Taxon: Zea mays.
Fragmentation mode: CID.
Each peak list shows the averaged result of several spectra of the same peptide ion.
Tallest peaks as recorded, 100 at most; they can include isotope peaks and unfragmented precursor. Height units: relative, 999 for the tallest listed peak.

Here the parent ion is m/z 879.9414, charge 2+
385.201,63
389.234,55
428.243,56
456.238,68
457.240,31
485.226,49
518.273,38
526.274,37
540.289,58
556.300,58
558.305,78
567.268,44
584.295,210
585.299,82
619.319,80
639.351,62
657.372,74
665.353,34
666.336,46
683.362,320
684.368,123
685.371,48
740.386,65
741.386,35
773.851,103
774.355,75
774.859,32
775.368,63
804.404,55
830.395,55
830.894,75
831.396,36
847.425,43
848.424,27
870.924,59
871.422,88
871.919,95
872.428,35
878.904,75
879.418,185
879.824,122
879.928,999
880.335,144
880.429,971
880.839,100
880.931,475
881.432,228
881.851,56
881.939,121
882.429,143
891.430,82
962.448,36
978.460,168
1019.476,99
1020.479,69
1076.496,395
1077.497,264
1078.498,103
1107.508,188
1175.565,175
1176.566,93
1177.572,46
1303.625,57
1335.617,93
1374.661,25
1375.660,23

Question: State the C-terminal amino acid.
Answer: Lysine (K).

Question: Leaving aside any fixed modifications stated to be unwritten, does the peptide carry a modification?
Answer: No modifications to list.

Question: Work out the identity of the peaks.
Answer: y3 = 389.234, y4 = 518.273, y5 = 619.319, y7 = 847.425, y8 = 962.448, y9 = 1019.476, y10 = 1076.496, y11 = 1175.565, y12 = 1303.625, y13 = 1374.661, y15++ = 773.851, y16++ = 830.395, b4 = 385.201, b5 = 456.238, b6 = 584.295, b7 = 683.362, b8 = 740.386, b6-NH3 = 567.268, b7-H2O = 665.353, b7-NH3 = 666.336, a5 = 428.243, a6 = 556.300, precursor-H2O++ = 870.924, precursor-NH3++ = 871.422, precursor++ = 879.928, b5 isotope = 457.240, b6 isotope = 585.299, b7 isotope = 684.368, b7 2nd isotope = 685.371, b8 isotope = 741.386, y15++ isotope = 774.355, y15++ 2nd isotope = 774.859, y16++ isotope = 830.894, y16++ 2nd isotope = 831.396, y7 isotope = 848.424, precursor-NH3++ isotope = 871.919, precursor-NH3++ 2nd isotope = 872.428, precursor++ isotope = 880.429, precursor++ 2nd isotope = 880.931, precursor++ 3rd isotope = 881.432, y9 isotope = 1020.479, y10 isotope = 1077.497, y10 2nd isotope = 1078.498, y11 isotope = 1176.566, y11 2nd isotope = 1177.572, y13 isotope = 1375.660

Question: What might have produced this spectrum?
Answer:
* VLGDAQVGGDDITEELK - 0.99